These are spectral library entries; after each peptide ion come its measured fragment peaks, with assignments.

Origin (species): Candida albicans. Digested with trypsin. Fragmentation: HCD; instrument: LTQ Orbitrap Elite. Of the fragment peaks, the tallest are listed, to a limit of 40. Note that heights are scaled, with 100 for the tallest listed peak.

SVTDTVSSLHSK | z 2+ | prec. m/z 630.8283
- peak 110.0723 17 (imm. H)
- peak 114.0924 5
- peak 129.1033 8 (y1-H2O)
- peak 130.0871 6 (y1-NH3)
- peak 147.1137 9 (y1)
- peak 159.1138 100 (a2)
- peak 171.1139 6
- peak 173.1297 6 (VT-CO internal)
- peak 175.1198 5
- peak 187.1089 38 (b2)
- peak 189.0882 7 (TD-CO internal)
- peak 201.1248 14 (VT internal)
- peak 217.0831 15 (TD internal)
- peak 225.0997 5 (HS internal)
- peak 229.1193 6
- peak 234.1464 10 (y2)
- peak 244.1670 6
- peak 276.1686 6
- peak 288.1574 5 (b3)
- peak 288.2043 6
- peak 300.1211 8 (TDT-H2O internal)
- peak 307.1452 5
- peak 318.1309 9 (TDT internal)
- peak 353.1929 6 (y3-H2O)
- peak 371.2043 18 (y3)
- peak 425.2169 4 (SSLH internal)
- peak 444.2047 7
- peak 571.3228 8 (y5)
- peak 579.3049 6
- peak 607.2659 4
- peak 633.2775 7
- peak 658.3561 29 (y6)
- peak 720.3565 4
- peak 757.4258 13 (y7)
- peak 858.4731 15 (y8)
- peak 973.5013 11 (y9)
- peak 1034.5126 5
- peak 1056.5444 4 (y10-H2O)
- peak 1060.5463 6
- peak 1074.5494 22 (y10)
Reliability: firm, 99%

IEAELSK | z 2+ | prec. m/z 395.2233
- peak 102.0560 22 (imm. E)
- peak 120.0818 31
- peak 127.0875 11
- peak 129.1031 100 (y1-H2O)
- peak 130.0872 33 (y1-NH3)
- peak 145.0979 36
- peak 147.1137 52 (y1)
- peak 155.0825 18
- peak 157.0981 12
- peak 159.1137 58
- peak 171.1139 12
- peak 173.0931 29
- peak 183.0773 12
- peak 183.1504 26
- peak 197.1299 15
- peak 201.0883 32
- peak 201.1245 14
- peak 215.1404 55 (a2)
- peak 216.1352 15 (y2-H2O)
- peak 234.1462 67 (y2)
- peak 243.1353 25 (b2)
- peak 246.1827 13
- peak 274.1887 20
- peak 300.6934 15
- peak 309.6790 22
- peak 312.1203 11 (EAE-H2O internal)
- peak 330.1319 25 (EAE internal)
- peak 337.1898 14
- peak 347.2308 29 (y3)
- peak 355.1992 13
- peak 408.2107 39
- peak 521.2969 16
- peak 547.3109 44 (y5)
- peak 600.3755 14
- peak 616.3758 10
- peak 618.3483 13
- peak 634.3455 11
- peak 658.3458 13 (y6-H2O)
- peak 675.3711 34
- peak 676.3591 52 (y6)
Reliability: firm, 99%

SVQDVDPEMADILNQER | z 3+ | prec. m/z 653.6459
- peak 101.0720 20 (imm. Q)
- peak 102.0559 11 (imm. E)
- peak 104.0539 22 (imm. M)
- peak 120.0817 36
- peak 129.1032 33
- peak 136.0766 18
- peak 147.1138 15
- peak 159.1138 33 (a2)
- peak 173.1295 100
- peak 175.1200 16 (y1)
- peak 187.1088 15 (b2)
- peak 201.1245 40
- peak 215.1401 11
- peak 226.0838 9
- peak 227.1039 13
- peak 243.1345 13
- peak 244.0943 18
- peak 257.0781 9
- peak 294.1823 8
- peak 315.1681 7 (b3)
- peak 430.1956 9 (b4)
- peak 430.2686 7
- peak 458.1901 8 (QDVD internal)
- peak 470.7805 9
- peak 494.3002 10
- peak 544.2107 10 (PEMAD internal)
- peak 546.2668 29 (y4)
- peak 659.3507 41 (y5)
- peak 752.3878 8
- peak 772.4398 17 (y6)
- peak 789.4185 13
- peak 807.4668 12
- peak 870.3946 7 (b8)
- peak 887.4628 20 (y7)
- peak 920.5525 7
- peak 940.5561 11
- peak 958.4999 16 (y8)
- peak 1007.5862 9
- peak 1089.5446 7 (y9)
- peak 1108.6321 24
Reliability: firm, 99%

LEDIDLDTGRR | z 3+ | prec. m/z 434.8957
- peak 100.1131 99
- peak 102.0559 12 (imm. E)
- peak 110.0722 8
- peak 112.0878 9 (imm. R-NH3)
- peak 120.0818 10
- peak 129.1031 26
- peak 130.0872 9
- peak 147.1137 15
- peak 157.1344 11
- peak 173.1295 15
- peak 175.1199 35 (y1)
- peak 185.1659 11
- peak 187.1449 8
- peak 199.1817 8
- peak 201.1246 52
- peak 215.1402 44 (a2)
- peak 229.1195 16
- peak 243.1350 12 (b2)
- peak 244.1668 21
- peak 245.0779 9
- peak 245.1495 52 (y4++)
- peak 284.1620 15
- peak 341.2202 100
- peak 344.1479 9 (DID internal)
- peak 359.2056 47 (y6++)
- peak 416.7197 14 (y7++)
- peak 454.3065 10
- peak 472.2693 9 (y4-NH3)
- peak 473.2615 33 (y8++)
- peak 489.2923 11 (y4)
- peak 530.7757 43 (y9++)
- peak 586.2935 12 (y10-H2O++)
- peak 587.2927 13 (y5-NH3)
- peak 595.2966 25 (y10++)
- peak 668.4375 9
- peak 688.4290 9
- peak 743.4454 65
- peak 755.4697 9
- peak 759.4637 12
- peak 815.4059 13 (y7-NH3)
Reliability: firm, 99%